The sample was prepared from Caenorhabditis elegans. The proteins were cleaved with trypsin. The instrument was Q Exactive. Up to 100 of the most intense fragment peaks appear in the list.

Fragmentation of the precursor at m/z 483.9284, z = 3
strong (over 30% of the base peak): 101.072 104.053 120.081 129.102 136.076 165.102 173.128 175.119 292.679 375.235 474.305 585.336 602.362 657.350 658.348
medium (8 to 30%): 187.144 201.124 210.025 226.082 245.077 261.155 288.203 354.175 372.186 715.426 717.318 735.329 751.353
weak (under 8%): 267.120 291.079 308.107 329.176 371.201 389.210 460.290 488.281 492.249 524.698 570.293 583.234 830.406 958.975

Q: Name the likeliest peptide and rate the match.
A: ENKEYALQVSIR - 99%

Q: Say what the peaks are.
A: 101.072 Q immonium | 136.076 Y immonium | 173.128 SI-CO internal | 175.119 y1 | 201.124 SI internal | 226.082 b2-H2O | 288.203 y2 | 292.679 y5-H2O++ | 354.175 b3-H2O | 372.186 b3 | 375.235 y3 | 474.305 y4 | 492.249 KEYA internal | 585.336 y5-NH3 | 602.362 y5 | 717.318 b6-H2O | 735.329 b6 | 830.406 b7-H2O

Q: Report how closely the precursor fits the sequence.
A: Theory gives m/z 483.9281; the error is then +0.7 ppm.

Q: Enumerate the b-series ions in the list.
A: b3 and b6.